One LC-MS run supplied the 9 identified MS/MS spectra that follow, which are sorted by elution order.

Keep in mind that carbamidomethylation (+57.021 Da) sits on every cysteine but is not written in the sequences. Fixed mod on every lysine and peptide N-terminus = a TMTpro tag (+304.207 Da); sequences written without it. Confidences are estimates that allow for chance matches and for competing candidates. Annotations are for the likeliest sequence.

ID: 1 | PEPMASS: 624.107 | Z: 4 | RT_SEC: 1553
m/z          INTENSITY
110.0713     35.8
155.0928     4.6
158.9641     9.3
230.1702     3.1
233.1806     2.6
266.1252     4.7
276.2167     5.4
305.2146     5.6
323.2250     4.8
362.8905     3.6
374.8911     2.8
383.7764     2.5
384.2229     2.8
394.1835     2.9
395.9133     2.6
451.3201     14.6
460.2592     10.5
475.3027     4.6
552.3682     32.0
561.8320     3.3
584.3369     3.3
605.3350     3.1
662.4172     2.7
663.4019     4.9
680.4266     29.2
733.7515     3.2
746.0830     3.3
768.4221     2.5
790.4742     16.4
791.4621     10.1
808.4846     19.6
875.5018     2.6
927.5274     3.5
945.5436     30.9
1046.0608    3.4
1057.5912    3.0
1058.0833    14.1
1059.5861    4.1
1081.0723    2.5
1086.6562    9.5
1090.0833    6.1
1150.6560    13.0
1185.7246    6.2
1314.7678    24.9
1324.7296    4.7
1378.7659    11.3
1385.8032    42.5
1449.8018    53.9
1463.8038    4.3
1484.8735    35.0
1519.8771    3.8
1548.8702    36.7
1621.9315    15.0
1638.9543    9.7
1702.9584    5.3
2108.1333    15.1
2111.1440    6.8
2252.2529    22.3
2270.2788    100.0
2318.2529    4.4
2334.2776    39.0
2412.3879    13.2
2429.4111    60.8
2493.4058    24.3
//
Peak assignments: 451.3201 = y1 +K; 552.3682 = y2 +T; 680.4266 = y3 +Q; 808.4846 = y4 +Q; 945.5436 = y5 +H; 1150.6560 = b4; 384.2229 = b4+++; 1378.7659 = b6 +VE; 460.2592 = b6+++; 1449.8018 = b7 +A; 1548.8702 = b8 +V; 605.3350 = b10+++ +HQ; 662.4172 = y3-H2O; 663.4019 = y3-NH3; 790.4742 = y4-H2O; 791.4621 = y4-NH3; 927.5274 = y5-H2O; 1463.8038 = y10-NH3; 1086.6562 = b4-CH4SO; 1185.7246 = b5-CH4SO; 1314.7678 = b6-CH4SO; 1385.8032 = b7-CH4SO; 1484.8735 = b8-CH4SO; 1621.9315 = b9-CH4SO; 2493.4058 = p; 394.1835 = HQQ internal; 110.0713 = imm(H); 305.2146 = whole tag
Putative peptide: M[Oxidation]KEHVEAVHQQTK [0.99]

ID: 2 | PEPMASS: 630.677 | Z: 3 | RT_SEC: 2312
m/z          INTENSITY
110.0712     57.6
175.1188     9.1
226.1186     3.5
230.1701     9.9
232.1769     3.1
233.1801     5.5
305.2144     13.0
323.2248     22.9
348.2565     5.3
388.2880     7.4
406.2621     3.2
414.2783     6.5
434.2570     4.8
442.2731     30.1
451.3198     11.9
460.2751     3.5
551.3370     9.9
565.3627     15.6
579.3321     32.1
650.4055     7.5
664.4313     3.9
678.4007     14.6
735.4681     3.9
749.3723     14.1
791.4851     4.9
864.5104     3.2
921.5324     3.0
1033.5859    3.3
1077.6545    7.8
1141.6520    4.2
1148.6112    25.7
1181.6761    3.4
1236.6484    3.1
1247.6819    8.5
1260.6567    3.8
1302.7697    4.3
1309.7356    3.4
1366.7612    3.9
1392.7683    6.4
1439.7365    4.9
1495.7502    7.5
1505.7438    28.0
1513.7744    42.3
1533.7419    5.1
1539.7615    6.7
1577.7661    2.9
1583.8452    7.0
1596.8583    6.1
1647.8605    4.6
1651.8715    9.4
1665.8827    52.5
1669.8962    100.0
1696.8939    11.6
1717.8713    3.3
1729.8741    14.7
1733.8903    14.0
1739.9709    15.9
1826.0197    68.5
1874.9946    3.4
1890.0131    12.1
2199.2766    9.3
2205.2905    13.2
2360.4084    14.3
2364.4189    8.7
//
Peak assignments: 175.1188 = y1 +R; 749.3723 = y5; 1181.6761 = y6 +K; 1309.7356 = y7 +Q; 434.2570 = b1 +E; 1141.6520 = b4 +M[Oxidation]QK; 1366.7612 = b6 +PQ; 1392.7683 = y8-CH4SO; 1439.7365 = y8-NH3; 1077.6545 = b4-CH4SO; 1302.7697 = b6-CH4SO; 406.2621 = a1; 1890.0131 = p; 305.2144 = whole tag
Putative peptide: EM[Oxidation]QKPQWYR [0.90]

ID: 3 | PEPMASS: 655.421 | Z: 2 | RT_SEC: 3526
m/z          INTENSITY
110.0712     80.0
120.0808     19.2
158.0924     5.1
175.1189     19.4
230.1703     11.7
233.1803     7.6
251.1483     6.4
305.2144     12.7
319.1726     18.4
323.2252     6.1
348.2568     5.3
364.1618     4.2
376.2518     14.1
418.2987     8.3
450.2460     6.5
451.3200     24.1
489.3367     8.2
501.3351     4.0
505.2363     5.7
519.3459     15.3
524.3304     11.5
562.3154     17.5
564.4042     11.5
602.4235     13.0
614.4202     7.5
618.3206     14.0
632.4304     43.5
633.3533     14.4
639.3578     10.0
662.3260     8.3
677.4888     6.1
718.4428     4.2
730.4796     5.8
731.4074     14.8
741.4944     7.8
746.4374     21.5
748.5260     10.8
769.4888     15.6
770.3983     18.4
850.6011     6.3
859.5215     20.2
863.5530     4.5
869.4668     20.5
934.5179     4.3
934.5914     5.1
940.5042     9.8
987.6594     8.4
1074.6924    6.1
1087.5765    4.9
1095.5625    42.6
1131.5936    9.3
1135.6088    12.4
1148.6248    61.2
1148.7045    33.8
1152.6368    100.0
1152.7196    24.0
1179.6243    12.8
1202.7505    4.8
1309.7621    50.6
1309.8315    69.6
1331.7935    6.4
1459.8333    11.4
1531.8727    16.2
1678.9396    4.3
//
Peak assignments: 451.3200 = y1 +K; 564.4042 = y2 +L; 677.4888 = y3 +L; 748.5260 = y4 +A; 863.5530 = y5 +D; 934.5914 = y6 +A; 376.2518 = b1 +A; 562.3154 = b3 +AD; 633.3533 = b4 +A; 746.4374 = b5 +L; 859.5215 = b6 +L; 348.2568 = a1; 718.4428 = a5; 1309.8315 = p; 305.2144 = whole tag
Putative peptide: AADALLK [0.90]

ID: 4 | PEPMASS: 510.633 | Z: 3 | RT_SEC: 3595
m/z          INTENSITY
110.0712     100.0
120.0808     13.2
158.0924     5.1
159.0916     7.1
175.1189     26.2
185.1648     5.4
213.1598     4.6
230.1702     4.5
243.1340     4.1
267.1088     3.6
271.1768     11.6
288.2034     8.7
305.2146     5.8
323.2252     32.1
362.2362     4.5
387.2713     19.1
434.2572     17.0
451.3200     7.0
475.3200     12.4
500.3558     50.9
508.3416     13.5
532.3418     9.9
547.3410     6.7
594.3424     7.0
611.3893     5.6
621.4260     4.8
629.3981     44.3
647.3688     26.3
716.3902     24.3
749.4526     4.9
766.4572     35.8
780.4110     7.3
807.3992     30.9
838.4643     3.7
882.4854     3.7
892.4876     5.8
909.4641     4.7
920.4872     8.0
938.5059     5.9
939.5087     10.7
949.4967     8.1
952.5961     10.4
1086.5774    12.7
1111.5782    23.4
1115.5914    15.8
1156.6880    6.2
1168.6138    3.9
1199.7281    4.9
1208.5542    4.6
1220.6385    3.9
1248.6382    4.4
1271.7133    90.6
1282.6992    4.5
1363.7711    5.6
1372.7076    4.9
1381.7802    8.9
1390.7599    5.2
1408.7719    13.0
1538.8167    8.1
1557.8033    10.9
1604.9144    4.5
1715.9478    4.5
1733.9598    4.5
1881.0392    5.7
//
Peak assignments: 451.3200 = y1 +K; 508.3416 = y2 +G; 621.4260 = y3 +L; 594.3424 = b3 +TTS; 909.4641 = b5 +WE; 159.0916 = imm(W); 305.2146 = whole tag
Putative peptide: TTSWELGK [0.90]

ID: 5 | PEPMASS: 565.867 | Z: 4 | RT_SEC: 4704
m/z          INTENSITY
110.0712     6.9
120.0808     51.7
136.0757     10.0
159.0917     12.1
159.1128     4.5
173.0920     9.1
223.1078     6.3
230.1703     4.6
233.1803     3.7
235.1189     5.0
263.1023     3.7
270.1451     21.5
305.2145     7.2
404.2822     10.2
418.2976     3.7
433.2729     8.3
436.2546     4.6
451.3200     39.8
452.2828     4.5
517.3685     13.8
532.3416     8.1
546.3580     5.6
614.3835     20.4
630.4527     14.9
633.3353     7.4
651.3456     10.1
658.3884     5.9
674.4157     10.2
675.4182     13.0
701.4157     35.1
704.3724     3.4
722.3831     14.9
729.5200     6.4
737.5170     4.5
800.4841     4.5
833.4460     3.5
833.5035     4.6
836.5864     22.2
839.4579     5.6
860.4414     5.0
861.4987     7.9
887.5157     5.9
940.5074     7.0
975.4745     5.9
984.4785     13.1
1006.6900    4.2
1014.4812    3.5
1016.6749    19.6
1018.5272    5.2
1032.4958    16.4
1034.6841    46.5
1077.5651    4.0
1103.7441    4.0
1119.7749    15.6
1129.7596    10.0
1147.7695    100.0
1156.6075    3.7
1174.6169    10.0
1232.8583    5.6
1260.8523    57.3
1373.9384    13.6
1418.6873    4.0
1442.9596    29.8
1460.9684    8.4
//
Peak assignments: 451.3200 = y1 +K; 614.3835 = y2 +Y; 701.4157 = y3 +S; 800.4841 = y4 +V; 887.5157 = y5 +S; 737.5170 = b1 +K; 836.5864 = b2 +V; 1034.6841 = b4 +PT; 1147.7695 = b5 +I; 1260.8523 = b6 +I; 1373.9384 = b7 +L; 1460.9684 = b8 +S; 1016.6749 = b4-H2O; 1129.7596 = b5-H2O; 1442.9596 = b8-H2O; 1006.6900 = a4; 1119.7749 = a5; 1232.8583 = a6; 136.0757 = imm(Y); 305.2145 = whole tag
Putative peptide: KVPTIILSVSYK [0.99]

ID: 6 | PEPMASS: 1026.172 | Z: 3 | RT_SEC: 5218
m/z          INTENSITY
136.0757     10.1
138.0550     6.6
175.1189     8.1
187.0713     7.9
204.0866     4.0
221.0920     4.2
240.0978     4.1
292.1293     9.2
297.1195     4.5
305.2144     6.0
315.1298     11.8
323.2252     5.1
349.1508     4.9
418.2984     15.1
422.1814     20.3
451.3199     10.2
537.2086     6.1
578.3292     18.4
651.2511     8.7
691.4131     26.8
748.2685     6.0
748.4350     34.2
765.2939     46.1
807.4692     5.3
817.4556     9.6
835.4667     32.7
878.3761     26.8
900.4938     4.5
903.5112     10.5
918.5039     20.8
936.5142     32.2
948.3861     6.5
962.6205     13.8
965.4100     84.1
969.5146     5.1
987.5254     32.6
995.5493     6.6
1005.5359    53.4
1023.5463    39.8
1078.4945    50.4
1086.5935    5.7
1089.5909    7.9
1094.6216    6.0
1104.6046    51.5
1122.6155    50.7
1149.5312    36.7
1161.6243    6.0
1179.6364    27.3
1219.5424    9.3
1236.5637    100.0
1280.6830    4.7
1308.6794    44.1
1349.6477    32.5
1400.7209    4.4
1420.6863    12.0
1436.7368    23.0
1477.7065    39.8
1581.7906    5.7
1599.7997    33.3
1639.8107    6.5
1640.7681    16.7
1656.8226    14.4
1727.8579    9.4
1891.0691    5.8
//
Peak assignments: 175.1189 = y1 +R; 422.1814 = y3 +CS; 537.2086 = y4 +D; 651.2511 = y5 +N; 765.2939 = y6 +N; 878.3761 = y7 +I; 965.4100 = y8 +S; 1078.4945 = y9 +L; 1149.5312 = y10 +A; 1236.5637 = y11 +S; 1349.6477 = y12 +I; 1420.6863 = y13 +A; 1477.7065 = y14 +G; 1640.7681 = y15 +Y; 418.2984 = b1 +L; 578.3292 = b2 +C; 691.4131 = b3 +L; 748.4350 = b4 +G; 835.4667 = b5 +S; 936.5142 = b6 +T; 1023.5463 = b7 +S; 1122.6155 = b8 +V; 1179.6364 = b9 +G; 1308.6794 = b10 +E; 1436.7368 = b11 +Q; 1599.7997 = b12 +Y; 1656.8226 = b13 +G; 1727.8579 = b14 +A; 748.2685 = y6-NH3; 948.3861 = y8-NH3; 1219.5424 = y11-NH3; 817.4556 = b5-H2O; 918.5039 = b6-H2O; 1005.5359 = b7-H2O; 1104.6046 = b8-H2O; 1161.6243 = b9-H2O; 1581.7906 = b12-H2O; 807.4692 = a5; 995.5493 = a7; 1094.6216 = a8; 1280.6830 = a10; 187.0713 = GE internal; 221.0920 = YG internal; 292.1293 = QY internal; 297.1195 = GEQ-H2O internal; 315.1298 = GEQ internal; 349.1508 = QYG internal; 136.0757 = imm(Y); 305.2144 = whole tag
Putative peptide: LCLGSTSVGEQYGAISALSINNDCSR [0.99]

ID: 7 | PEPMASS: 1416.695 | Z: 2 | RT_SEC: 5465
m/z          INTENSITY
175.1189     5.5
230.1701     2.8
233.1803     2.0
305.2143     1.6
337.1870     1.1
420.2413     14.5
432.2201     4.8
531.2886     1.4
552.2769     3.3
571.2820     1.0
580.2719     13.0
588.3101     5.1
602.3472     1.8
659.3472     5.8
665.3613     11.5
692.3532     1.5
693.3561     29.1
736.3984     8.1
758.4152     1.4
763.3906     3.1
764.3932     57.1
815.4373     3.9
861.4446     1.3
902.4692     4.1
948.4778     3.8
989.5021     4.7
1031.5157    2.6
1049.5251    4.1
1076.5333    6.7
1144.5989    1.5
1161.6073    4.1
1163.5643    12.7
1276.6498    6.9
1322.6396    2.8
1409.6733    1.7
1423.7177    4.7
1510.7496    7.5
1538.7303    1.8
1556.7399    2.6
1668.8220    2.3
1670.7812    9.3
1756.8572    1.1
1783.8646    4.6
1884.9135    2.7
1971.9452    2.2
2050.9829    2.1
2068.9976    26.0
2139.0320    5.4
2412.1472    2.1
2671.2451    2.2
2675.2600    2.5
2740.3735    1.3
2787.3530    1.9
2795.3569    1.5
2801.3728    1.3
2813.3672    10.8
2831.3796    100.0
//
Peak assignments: 175.1189 = y1 +R; 432.2201 = y4 +GAE; 531.2886 = y5 +V; 588.3101 = y6 +G; 659.3472 = y7 +A; 758.4152 = y8 +V; 815.4373 = y9 +G; 902.4692 = y10 +S; 989.5021 = y11 +S; 1076.5333 = y12 +S; 1163.5643 = y13 +S; 1276.6498 = y14 +L; 1423.7177 = y15 +F; 1510.7496 = y16 +S; 1670.7812 = y17 +C; 1783.8646 = y18 +L; 1884.9135 = y19 +T; 1971.9452 = y20 +S; 2068.9976 = y21 +P; 420.2413 = b1 +D; 580.2719 = b2 +C; 693.3561 = b3 +L; 764.3932 = b4 +A; 861.4446 = b5 +P; 948.4778 = b6 +S; 1049.5251 = b7 +T; 1322.6396 = b9 +LC; 1409.6733 = b10 +S; 1556.7399 = b11 +F; 1756.8572 = b13 +LS; 571.2820 = y6-NH3; 2050.9829 = y21-H2O; 1031.5157 = b7-H2O; 1144.5989 = b8-H2O; 1538.7303 = b11-H2O; 552.2769 = a2; 665.3613 = a3; 736.3984 = a4; 305.2143 = whole tag
Putative peptide: DCLAPSTLCSFLSSSSGVAGVGAER [0.99]

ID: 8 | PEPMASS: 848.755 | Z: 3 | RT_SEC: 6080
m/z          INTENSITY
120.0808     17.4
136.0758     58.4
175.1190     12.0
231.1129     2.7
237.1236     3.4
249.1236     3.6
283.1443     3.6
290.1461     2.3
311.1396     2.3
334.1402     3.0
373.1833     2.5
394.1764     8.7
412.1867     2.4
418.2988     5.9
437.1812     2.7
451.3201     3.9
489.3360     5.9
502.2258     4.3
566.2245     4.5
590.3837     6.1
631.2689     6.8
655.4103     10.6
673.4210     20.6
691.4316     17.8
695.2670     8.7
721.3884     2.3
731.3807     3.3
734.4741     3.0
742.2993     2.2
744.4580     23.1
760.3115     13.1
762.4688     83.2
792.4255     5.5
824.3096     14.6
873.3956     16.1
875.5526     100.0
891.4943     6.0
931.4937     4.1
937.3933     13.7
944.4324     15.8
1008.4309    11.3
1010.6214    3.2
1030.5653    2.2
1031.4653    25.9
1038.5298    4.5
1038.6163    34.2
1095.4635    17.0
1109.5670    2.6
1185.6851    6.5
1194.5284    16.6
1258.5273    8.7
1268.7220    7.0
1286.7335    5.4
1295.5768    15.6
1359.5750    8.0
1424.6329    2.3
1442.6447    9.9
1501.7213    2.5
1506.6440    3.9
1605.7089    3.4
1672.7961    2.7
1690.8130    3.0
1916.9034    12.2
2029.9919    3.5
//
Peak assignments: 175.1190 = y1 +R; 290.1461 = y2 +D; 437.1812 = y3 +M[Oxidation]; 566.2245 = y4 +E; 695.2670 = y5 +E; 824.3096 = y6 +E; 937.3933 = y7 +L; 1008.4309 = y8 +A; 1095.4635 = y9 +S; 1258.5273 = y10 +Y; 1359.5750 = y11 +T; 1506.6440 = y12 +F; 418.2988 = b1 +L; 489.3360 = b2 +A; 590.3837 = b3 +T; 691.4316 = b4 +T; 762.4688 = b5 +A; 875.5526 = b6 +L; 1038.6163 = b7 +Y; 1185.6851 = b8 +F; 1286.7335 = b9 +T; 373.1833 = y3-CH4SO; 502.2258 = y4-CH4SO; 631.2689 = y5-CH4SO; 760.3115 = y6-CH4SO; 873.3956 = y7-CH4SO; 944.4324 = y8-CH4SO; 1031.4653 = y9-CH4SO; 1194.5284 = y10-CH4SO; 1295.5768 = y11-CH4SO; 1442.6447 = y12-CH4SO; 1605.7089 = y13-CH4SO; 673.4210 = b4-H2O; 744.4580 = b5-H2O; 1268.7220 = b9-H2O; 734.4741 = a5; 1010.6214 = a7; 231.1129 = FT-H2O internal; 249.1236 = FT internal; 283.1443 = YF-CO internal; 311.1396 = YF internal; 394.1764 = YFT-H2O internal; 412.1867 = YFT internal; 120.0808 = imm(F); 136.0758 = imm(Y)
Putative peptide: LATTALYFTYSALEEEM[Oxidation]DR [0.99]
Looks chimeric with: MGVEAVM[Oxidation]ALLEGTPDTPACVVSLSGNQAVR (4+, m/z 848.93): 721.3884 = b4; 731.3807 = y7; 792.4255 = b5; 891.4943 = b6; 931.4937 = y9; 1030.5653 = y10; 1038.5298 = b7; 1109.5670 = b8

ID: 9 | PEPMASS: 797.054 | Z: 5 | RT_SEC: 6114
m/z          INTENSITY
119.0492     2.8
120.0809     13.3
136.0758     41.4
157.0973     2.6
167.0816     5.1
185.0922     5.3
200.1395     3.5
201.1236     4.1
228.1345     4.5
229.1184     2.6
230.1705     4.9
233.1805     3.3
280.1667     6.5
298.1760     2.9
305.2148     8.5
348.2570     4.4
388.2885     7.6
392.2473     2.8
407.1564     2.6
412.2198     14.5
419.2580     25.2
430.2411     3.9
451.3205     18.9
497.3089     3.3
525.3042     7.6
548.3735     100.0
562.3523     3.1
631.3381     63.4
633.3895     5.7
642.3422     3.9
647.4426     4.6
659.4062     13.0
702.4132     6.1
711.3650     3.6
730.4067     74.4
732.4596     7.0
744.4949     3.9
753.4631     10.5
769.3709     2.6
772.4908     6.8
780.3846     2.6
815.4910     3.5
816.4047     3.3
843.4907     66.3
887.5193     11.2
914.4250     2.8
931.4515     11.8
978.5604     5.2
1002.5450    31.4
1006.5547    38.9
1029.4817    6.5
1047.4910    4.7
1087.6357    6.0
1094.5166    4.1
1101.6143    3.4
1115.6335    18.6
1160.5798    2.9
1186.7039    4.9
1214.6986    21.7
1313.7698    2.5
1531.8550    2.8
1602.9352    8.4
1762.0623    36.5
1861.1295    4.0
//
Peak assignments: 451.3205 = y1 +K; 548.3735 = y2 +P; 647.4426 = y3 +V; 1762.0623 = y10; 1861.1295 = y11 +V; 419.2580 = b1 +N; 631.3381 = b3 +PD; 730.4067 = b4 +V; 843.4907 = b5 +L; 1006.5547 = b6 +Y; 702.4132 = a4; 815.4910 = a5; 978.5604 = a6; 157.0973 = PS-CO internal; 167.0816 = PS-H2O internal; 185.0922 = PS internal; 200.1395 = LN-CO internal; 201.1236 = SL internal; 228.1345 = LN internal; 229.1184 = DL internal; 280.1667 = PSL-H2O internal; 298.1760 = PSL internal; 407.1564 = GSFD internal; 412.2198 = PSLN internal; 525.3042 = PSLNI internal; 562.3523 = EK internal; 659.4062 = PEK internal; 772.4908 = PEKI internal; 887.5193 = PEKID internal; 1002.5450 = PEKIDD internal; 120.0809 = imm(F); 136.0758 = imm(Y); 305.2148 = whole tag
Putative peptide: NPDVLYPSLNIGSFDLAVPEKIDDLVPK [0.90]

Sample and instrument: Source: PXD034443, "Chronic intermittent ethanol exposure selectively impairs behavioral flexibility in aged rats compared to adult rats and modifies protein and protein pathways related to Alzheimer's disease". Sample: Rattus norvegicus. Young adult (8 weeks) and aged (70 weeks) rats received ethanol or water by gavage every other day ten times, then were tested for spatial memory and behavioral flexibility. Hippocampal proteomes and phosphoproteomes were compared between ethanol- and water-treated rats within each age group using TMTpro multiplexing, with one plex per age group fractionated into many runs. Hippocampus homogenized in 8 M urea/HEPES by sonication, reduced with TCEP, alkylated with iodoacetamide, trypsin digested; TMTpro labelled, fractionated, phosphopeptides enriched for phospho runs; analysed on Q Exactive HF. The sample: material: hippocampus; time: aged (70 weeks old at start); tmt mix: ethanol gavage and water gavage rats; fraction: 7. Enzyme: trypsin. Instrument of acquisition: Q Exactive HF.